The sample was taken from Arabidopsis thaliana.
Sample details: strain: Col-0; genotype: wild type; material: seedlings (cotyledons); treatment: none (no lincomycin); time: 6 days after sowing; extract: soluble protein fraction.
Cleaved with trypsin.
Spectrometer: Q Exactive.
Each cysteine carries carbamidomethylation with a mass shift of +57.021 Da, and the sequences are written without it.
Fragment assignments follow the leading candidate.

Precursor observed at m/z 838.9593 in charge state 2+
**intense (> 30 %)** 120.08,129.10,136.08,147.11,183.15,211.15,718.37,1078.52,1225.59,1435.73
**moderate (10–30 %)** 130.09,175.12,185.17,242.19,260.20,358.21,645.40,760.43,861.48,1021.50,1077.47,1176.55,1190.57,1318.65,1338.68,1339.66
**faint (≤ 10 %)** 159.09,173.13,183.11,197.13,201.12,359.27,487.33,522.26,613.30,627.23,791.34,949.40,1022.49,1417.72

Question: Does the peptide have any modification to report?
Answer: Modifications to report: none.

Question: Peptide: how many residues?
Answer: Length: 15 residues.

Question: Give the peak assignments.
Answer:
| m/z | ion |
|---|---|
| 129.10 | y1-H2O |
| 718.37 | y13^2 |
| 1225.59 | y11 |
| 1078.52 | y10 |
| 183.15 | internal LP-CO |
| 211.15 | internal LP |
| 1435.73 | y13 |
| 120.08 | imm(F) |
| 147.11 | y1 |
| 260.20 | y2 |
| 130.09 | y1-NH3 |
| 358.21 | internal PLF |
| 1021.50 | y9 |
| 645.40 | y6 |
| 1338.68 | y12 |
| 861.48 | y8 |
| 242.19 | b2 |
| 1318.65 | b12 |
| 760.43 | y7 |
| 1417.72 | b13 |
| 359.27 | y3 |
| 487.33 | y4 |
| 613.30 | y11^2 |

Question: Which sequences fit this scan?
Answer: KLPLFGCTDSAQVLK
Confidence: 99%

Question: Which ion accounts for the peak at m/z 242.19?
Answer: mz=242.19; ion=b2; description=the first 2 residues (KL), charge 1+

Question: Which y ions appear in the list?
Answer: y1, y2, y3, y4, y6, y7, y8, y9, y10, y11, y12 and y13.